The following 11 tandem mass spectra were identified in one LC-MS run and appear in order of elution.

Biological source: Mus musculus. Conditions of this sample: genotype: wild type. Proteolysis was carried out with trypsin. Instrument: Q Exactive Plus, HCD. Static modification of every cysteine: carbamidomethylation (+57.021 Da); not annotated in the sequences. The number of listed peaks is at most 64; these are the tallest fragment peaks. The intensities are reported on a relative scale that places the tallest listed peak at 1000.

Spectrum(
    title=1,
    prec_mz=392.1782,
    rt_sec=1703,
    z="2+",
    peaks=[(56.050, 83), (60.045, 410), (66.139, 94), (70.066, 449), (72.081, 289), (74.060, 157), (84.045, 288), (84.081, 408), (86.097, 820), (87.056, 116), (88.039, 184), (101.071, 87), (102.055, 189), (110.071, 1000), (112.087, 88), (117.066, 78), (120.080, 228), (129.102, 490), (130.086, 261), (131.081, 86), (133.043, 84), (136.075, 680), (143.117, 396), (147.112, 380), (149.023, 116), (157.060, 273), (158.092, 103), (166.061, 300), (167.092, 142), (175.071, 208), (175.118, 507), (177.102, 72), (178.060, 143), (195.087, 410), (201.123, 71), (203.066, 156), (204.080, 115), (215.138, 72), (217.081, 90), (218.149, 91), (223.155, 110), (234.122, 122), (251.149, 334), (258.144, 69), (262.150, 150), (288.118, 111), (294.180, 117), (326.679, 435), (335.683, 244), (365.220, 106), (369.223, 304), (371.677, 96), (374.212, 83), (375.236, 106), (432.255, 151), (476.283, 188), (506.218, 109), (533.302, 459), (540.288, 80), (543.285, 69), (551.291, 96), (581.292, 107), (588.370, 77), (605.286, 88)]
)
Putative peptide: SDTDAFK
Posterior probability: 0.90
Close rivals: nothing close
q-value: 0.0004
Peak assignments: 60.045 a1 | 74.060 immonium T | 84.081 immonium K-NH3 | 88.039 immonium D | 120.080 immonium F | 129.102 y1-H2O | 130.086 y1-NH3 | 147.112 y1 | 175.071 a2 | 203.066 b2 | 294.180 y2 | 365.220 y3 | 581.292 y5

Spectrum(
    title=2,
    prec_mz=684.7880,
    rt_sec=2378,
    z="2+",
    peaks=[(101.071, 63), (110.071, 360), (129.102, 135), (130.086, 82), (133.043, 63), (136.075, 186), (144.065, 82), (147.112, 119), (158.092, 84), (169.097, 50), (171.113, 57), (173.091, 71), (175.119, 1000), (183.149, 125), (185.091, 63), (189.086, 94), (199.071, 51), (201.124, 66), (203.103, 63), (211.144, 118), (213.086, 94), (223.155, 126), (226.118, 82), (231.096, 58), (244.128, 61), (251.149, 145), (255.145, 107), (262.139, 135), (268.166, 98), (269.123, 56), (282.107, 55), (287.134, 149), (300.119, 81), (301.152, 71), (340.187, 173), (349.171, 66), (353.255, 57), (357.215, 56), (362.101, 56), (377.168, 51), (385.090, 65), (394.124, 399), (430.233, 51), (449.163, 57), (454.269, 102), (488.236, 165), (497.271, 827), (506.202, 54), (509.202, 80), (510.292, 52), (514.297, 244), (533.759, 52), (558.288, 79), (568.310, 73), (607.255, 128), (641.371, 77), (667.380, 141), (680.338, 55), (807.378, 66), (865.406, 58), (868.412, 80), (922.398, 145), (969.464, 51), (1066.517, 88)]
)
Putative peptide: DTTEDSITEDDK
Posterior probability: 0.90
Close rivals: nothing close
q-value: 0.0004
Peak assignments: 129.102 y1-H2O | 130.086 y1-NH3 | 147.112 y1 | 189.086 a2 | 199.071 b2-H2O | 244.128 y2-H2O | 262.139 y2 | 300.119 b3-H2O | 377.168 y3 | 607.255 y5 | 807.378 y7 | 922.398 y8
Likely also present: ETAPTSTYSSPAR, charge 2, m/z 684.33; its peaks: 175.119 y1 | 231.096 b2 | 680.338 y6 | 868.412 y8 | 969.464 y9 | 1066.517 y10

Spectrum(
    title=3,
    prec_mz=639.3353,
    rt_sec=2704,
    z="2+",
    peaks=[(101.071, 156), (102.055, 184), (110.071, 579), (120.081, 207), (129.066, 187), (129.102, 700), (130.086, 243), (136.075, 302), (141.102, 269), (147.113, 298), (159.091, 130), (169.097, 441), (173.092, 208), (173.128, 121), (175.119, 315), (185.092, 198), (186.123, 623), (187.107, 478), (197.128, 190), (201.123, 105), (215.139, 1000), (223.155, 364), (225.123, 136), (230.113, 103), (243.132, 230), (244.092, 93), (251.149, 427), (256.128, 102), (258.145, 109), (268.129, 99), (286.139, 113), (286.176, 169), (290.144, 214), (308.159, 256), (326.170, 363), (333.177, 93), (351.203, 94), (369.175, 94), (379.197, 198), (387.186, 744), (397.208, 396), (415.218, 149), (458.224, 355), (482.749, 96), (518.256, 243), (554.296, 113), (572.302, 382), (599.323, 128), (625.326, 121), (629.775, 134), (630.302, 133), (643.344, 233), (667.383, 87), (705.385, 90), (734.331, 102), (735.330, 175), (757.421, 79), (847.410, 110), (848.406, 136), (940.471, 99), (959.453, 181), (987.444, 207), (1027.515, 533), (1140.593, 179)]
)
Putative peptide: HLSSGEGLPQPR
Posterior probability: 0.90
Close rivals: nothing close
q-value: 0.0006
Peak assignments: 101.071 immonium Q | 102.055 immonium E | 110.071 immonium H | 175.119 y1 | 223.155 a2 | 251.149 b2 | 667.383 y6 | 940.471 y9 | 1027.515 y10 | 1140.593 y11

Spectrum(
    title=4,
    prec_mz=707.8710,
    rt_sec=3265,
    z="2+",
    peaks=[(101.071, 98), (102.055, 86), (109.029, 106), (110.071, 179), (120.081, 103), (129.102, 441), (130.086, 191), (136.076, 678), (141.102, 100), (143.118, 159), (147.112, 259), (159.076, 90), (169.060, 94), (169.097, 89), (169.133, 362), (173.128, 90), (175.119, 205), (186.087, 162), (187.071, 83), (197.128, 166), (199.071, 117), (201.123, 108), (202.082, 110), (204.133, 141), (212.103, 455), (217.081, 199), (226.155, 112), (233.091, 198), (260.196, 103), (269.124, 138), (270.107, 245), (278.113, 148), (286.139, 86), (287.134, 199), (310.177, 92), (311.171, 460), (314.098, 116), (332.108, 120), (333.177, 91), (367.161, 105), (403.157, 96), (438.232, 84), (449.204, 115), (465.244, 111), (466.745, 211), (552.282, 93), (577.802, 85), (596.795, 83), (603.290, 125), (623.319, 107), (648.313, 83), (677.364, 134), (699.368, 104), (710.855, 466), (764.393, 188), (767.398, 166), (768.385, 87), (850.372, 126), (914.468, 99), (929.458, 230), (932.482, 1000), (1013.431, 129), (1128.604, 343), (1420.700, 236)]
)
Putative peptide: QGTPVPASGPAAAYK
Posterior probability: 0.99
Close rivals: nothing close
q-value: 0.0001
Peak assignments: 101.071 a1 | 129.102 y1-H2O | 130.086 y1-NH3 | 136.076 immonium Y | 147.112 y1 | 169.060 b2-NH3 | 186.087 b2 | 269.124 b3-H2O | 270.107 b3-NH3 | 287.134 b3 | 310.177 y2 | 311.171 internal PAAA | 367.161 b4-NH3 | 465.244 b5-H2O | 466.745 y10 2+ | 677.364 y7 | 764.393 y8 | 914.468 y10-H2O | 932.482 y10 | 1128.604 y12

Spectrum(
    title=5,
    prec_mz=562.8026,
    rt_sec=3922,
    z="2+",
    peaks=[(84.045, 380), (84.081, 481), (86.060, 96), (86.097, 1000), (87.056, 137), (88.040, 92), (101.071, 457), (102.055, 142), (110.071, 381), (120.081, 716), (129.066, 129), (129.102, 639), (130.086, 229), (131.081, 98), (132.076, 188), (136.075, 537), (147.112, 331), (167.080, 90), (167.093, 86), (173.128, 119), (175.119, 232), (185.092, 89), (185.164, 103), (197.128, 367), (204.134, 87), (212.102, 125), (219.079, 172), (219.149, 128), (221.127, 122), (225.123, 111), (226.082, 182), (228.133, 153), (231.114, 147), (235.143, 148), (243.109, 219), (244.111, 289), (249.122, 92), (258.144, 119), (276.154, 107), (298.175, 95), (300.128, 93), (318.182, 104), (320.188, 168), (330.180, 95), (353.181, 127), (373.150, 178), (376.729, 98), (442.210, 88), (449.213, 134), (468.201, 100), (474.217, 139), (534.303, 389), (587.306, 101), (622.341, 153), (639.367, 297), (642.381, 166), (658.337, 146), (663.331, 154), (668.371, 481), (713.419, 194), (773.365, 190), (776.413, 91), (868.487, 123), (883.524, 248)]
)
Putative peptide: GWELPGGRPR
Posterior probability: 0.90
Close rivals: nothing close
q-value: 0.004
Peak assignments: 84.045 immonium E-H2O | 86.097 immonium L/I | 102.055 immonium E | 175.119 y1 | 244.111 b2 | 320.188 y6 2+ | 373.150 b3 | 376.729 y7 2+ | 622.341 y6-NH3 | 639.367 y6
Likely also present: NQGLAGPELVK, charge 2, m/z 563.32; its peaks: 147.112 y1 | 243.109 b2 | 300.128 b3 | 642.381 y6 | 713.419 y7 | 883.524 y9

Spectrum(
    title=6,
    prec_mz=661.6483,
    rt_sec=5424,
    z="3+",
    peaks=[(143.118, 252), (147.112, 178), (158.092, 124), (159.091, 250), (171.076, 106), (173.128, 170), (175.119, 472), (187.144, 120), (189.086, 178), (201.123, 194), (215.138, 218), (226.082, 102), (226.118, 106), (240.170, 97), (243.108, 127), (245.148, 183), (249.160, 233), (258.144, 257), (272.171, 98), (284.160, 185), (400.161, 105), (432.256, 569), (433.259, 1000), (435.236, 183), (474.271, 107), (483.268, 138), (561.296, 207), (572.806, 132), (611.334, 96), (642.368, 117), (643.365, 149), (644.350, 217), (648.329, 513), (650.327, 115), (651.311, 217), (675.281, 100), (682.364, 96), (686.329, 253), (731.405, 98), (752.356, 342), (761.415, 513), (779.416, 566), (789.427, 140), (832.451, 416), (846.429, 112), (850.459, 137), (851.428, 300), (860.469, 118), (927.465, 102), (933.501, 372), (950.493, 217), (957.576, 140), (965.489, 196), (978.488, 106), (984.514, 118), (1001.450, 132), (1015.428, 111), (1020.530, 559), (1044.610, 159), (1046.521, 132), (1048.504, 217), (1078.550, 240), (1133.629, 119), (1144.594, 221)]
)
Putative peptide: DHFFQQETVVTSEPYR
Posterior probability: 0.99
Close rivals: nothing close
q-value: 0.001
Peak assignments: 158.092 y1-NH3 | 175.119 y1 | 400.161 b3 | 435.236 y3 | 651.311 y5 | 675.281 b5 | 752.356 y6 | 851.428 y7 | 950.493 y8 | 1015.428 b8-H2O

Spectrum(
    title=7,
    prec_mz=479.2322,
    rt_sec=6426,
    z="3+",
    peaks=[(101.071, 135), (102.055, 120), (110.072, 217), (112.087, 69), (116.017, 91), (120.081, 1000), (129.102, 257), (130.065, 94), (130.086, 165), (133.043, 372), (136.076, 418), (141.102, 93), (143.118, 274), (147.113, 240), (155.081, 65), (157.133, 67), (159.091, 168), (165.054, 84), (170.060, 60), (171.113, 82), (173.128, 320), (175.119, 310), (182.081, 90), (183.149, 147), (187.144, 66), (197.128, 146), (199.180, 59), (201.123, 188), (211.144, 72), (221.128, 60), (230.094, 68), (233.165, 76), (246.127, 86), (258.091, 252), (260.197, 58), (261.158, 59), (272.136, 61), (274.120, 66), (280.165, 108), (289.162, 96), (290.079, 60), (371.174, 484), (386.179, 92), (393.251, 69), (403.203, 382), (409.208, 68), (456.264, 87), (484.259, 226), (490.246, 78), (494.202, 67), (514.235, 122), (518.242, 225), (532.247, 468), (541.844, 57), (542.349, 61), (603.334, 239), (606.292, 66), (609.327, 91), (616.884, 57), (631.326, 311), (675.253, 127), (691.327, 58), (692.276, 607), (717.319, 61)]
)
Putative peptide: LPCIFICENNR
Posterior probability: 0.99
Close rivals: nothing close
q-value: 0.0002
Peak assignments: 102.055 immonium E | 112.087 immonium R-NH3 | 120.081 immonium F | 133.043 immonium C(cam) | 175.119 y1 | 183.149 a2 | 211.144 b2 | 230.094 internal PC-CO | 233.165 internal IF-CO | 246.127 internal CI-CO | 258.091 internal PC | 261.158 internal IF | 272.136 y2-NH3 | 274.120 internal CI | 289.162 y2 | 290.079 internal CE | 371.174 b3 | 386.179 y3-NH3 | 403.203 y3 | 456.264 a4 | 484.259 b4 | 514.235 y4-H2O | 518.242 internal PCIF | 532.247 y4 | 603.334 a5 | 631.326 b5 | 675.253 y5-NH3 | 692.276 y5

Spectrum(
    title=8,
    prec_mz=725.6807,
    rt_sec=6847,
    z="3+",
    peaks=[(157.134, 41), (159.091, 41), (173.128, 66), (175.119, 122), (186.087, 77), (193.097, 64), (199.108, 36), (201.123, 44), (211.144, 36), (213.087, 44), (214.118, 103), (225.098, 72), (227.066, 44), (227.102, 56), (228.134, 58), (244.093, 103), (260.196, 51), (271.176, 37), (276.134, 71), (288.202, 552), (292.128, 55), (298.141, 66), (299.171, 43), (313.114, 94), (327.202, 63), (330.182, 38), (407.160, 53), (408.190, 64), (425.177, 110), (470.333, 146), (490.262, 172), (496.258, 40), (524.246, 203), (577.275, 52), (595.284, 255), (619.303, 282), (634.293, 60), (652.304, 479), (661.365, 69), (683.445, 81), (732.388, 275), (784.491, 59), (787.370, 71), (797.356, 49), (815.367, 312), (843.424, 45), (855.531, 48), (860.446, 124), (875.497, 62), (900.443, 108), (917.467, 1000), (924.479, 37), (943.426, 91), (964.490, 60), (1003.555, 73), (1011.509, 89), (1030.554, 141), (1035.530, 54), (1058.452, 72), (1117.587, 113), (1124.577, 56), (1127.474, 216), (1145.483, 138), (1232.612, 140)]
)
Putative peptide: HSAEVAGYQDSIGQLESDLR
Posterior probability: 0.99
Close rivals: nothing close
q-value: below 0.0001
Peak assignments: 173.128 internal SI-CO | 175.119 y1 | 186.087 internal GQ | 201.123 internal SI | 225.098 b2 | 228.134 internal VAG | 244.093 internal QD | 271.176 y2-NH3 | 288.202 y2 | 292.128 internal YQ | 298.141 b6 2+ | 299.171 internal IGQ | 408.190 b8 2+ | 425.177 b4 | 490.262 y4 | 524.246 b5 | 577.275 b6-H2O | 595.284 b6 | 619.303 y5 | 634.293 b7-H2O | 652.304 b7 | 732.388 y6 | 787.370 a8 | 797.356 b8-H2O | 815.367 b8 | 843.424 y7-NH3 | 860.446 y7 | 900.443 y8-NH3 | 917.467 y8 | 943.426 b9 | 1030.554 y9 | 1058.452 b10 | 1117.587 y10 | 1127.474 b11-H2O | 1145.483 b11 | 1232.612 y11

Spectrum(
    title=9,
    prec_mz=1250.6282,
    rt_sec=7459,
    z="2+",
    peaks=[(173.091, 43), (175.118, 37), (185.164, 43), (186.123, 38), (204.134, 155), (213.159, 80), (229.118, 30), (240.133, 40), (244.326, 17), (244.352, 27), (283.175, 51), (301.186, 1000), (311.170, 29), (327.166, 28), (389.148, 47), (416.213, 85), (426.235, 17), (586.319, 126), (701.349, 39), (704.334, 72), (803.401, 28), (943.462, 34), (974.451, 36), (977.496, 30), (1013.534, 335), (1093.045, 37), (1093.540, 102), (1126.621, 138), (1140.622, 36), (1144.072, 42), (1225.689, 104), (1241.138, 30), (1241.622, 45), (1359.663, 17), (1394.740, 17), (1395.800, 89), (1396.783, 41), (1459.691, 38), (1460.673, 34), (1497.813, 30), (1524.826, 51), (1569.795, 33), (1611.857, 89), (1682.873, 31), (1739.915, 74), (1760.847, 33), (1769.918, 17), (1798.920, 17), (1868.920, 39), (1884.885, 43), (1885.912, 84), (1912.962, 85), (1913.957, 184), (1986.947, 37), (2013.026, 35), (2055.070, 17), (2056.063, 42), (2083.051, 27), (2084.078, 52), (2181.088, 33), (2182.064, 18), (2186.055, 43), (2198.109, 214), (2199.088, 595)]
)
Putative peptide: VECVGSEGASEGIVLPLVSSNSGPR
Posterior probability: 0.90
Close rivals: nothing close
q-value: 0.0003
Peak assignments: 175.118 y1 | 229.118 b2 | 389.148 b3 | 704.334 y7 | 803.401 y8 | 1013.534 y10 | 1126.621 y11 | 1225.689 y12 | 1241.622 precursor-H2O 2+ | 1395.800 y14 | 1524.826 y15 | 1611.857 y16 | 1739.915 y18 | 2013.026 y21

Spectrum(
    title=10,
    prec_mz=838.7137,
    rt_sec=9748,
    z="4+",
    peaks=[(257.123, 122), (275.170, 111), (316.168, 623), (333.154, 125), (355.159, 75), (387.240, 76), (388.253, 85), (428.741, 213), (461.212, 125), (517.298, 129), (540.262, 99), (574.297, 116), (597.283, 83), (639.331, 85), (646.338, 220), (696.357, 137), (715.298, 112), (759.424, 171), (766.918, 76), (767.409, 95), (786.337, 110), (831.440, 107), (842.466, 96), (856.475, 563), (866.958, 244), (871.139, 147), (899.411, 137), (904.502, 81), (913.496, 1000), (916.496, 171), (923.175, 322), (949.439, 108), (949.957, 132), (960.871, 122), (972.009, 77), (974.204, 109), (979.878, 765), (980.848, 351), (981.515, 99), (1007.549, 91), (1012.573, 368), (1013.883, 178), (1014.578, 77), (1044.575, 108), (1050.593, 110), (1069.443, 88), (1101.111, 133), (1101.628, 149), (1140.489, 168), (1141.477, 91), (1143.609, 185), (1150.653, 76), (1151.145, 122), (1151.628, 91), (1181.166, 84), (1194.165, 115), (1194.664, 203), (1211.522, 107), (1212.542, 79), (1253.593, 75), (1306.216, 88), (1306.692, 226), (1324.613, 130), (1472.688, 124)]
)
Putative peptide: MALVGLGVSHSVLKQVAEQFLNMRGGLGLAGAK
Posterior probability: 0.90
Close rivals: nothing close
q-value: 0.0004
Peak assignments: 275.170 y3 | 316.168 b3 | 766.918 y15 2+ | 831.440 y16 2+ | 866.958 y17 2+ | 871.139 y25 3+ | 916.496 y18 2+ | 923.175 y27 3+ | 960.871 y28 3+ | 972.009 y19-NH3 2+ | 979.878 y29 3+ | 1044.575 y20 2+ | 1050.593 y31 3+ | 1101.111 y21 2+ | 1150.653 y22 2+ | 1151.145 y22 2+ isotope | 1151.628 b12 | 1194.165 y23 2+ | 1194.664 y23 2+ isotope | 1306.216 y25 2+

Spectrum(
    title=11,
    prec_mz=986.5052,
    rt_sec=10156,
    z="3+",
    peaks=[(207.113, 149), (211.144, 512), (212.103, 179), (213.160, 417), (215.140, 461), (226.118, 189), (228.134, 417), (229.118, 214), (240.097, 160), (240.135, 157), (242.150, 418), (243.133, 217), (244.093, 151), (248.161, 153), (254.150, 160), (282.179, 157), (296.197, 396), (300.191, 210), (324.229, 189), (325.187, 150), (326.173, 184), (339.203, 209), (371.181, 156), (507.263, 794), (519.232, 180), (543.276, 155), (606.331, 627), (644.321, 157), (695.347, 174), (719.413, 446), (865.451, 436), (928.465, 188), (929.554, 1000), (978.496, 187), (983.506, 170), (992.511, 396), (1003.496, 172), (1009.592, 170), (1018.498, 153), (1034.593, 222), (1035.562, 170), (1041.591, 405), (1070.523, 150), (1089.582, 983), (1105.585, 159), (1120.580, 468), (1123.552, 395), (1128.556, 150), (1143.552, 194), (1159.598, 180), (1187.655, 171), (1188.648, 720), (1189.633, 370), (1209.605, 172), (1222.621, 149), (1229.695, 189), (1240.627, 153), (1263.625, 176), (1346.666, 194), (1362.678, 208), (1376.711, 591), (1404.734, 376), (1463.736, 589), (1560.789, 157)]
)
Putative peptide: YASILM[+15.9949]GISNGVGTLSGMVCPIIVGAMTK selected as M+1
Posterior probability: 0.85
Close rivals: YASILM[+15.9949]GISDGVGTLSGMVCPIIVGAMTK 0.05
Peak assignments (best match): 207.113 a2 | 228.134 internal VGA | 248.161 y2 | 324.229 internal PII | 507.263 y5 | 606.331 y6 | 695.347 b6 | 719.413 y7 | 865.451 b8 | 929.554 y9 | 1089.582 y10 | 1123.552 b11 | 1188.648 y11 | 1222.621 b12 | 1362.678 b14-H2O | 1376.711 y13 | 1463.736 y14